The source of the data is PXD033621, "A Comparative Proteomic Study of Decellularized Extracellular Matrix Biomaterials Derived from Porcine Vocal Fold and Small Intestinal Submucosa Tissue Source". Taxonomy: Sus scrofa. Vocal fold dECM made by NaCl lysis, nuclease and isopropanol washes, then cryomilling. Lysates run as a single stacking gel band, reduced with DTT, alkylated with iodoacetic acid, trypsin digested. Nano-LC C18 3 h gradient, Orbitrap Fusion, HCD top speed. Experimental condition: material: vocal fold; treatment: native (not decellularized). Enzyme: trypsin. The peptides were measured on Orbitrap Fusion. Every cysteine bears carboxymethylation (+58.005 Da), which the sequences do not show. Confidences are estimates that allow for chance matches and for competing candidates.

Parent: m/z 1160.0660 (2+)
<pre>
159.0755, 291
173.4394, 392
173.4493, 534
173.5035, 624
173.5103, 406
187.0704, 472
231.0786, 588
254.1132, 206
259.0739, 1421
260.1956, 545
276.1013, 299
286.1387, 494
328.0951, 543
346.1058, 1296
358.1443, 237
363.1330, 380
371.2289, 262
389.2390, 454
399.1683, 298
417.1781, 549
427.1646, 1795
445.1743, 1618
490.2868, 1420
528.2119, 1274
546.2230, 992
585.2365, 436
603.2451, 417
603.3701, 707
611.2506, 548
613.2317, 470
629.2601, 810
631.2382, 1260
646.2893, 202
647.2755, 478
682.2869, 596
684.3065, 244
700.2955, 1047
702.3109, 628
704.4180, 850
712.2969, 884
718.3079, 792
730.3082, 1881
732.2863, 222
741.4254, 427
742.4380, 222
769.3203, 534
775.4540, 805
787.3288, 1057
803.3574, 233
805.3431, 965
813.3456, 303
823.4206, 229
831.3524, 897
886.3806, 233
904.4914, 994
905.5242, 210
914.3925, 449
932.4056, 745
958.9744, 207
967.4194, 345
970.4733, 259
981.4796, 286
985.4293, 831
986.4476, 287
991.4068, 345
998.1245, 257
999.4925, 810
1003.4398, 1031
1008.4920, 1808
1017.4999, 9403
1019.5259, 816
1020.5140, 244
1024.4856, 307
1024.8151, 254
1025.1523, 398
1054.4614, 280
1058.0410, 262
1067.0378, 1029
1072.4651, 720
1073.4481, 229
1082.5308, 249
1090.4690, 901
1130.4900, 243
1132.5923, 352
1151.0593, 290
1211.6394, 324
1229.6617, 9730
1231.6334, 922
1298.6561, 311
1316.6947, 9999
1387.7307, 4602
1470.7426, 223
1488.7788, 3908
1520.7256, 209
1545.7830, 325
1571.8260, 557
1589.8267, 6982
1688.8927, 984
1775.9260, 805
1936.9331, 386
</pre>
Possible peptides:
#1 GEVPCSVTTASPLDEATLTELK: 99%
Precursor error: -1.1 ppm; Bonds covered: 18 of 21; Measured neutral mass: 2318.117 Da; Stretches of unproven order: G1-E2, P12-L13, L21-K22
Peaks accounted for:
a(2)	159.0755
b(2)	187.0704
internal-PC-CO	231.0786
internal-PC	259.0739
y(2)	260.1956
b(3)	286.1387
internal-PCS-H2O	328.0951
internal-PCS	346.1058
internal-VPC	358.1443
y(3)-H2O	371.2289
y(3)	389.2390
internal-VPCS	445.1743
y(4)	490.2868
internal-PCSVT	546.2230
a(6)	603.2451
y(5)	603.3701
b(6)-H2O	613.2317
b(6)	631.2382
a(7)	702.3109
y(6)	704.4180
b(7)-H2O	712.2969
b(7)	730.3082
y(7)	775.4540
a(8)	803.3574
b(8)-H2O	813.3456
b(8)	831.3524
y(8)	904.4914
b(9)-H2O	914.3925
b(9)	932.4056
b(10)-H2O	985.4293
b(10)	1003.4398
y(19)-H2O++	1008.4920
y(19)++	1017.4999
y(9)	1019.5259
y(20)++	1067.0378
b(11)-H2O	1072.4651
b(11)	1090.4690
parent-H2O++	1151.0593
y(11)-H2O	1211.6394
y(11)	1229.6617
y(12)	1316.6947
y(13)	1387.7307
y(14)	1488.7788
y(15)-H2O	1571.8260
y(15)	1589.8267
y(16)	1688.8927
y(17)	1775.9260
y(18)	1936.9331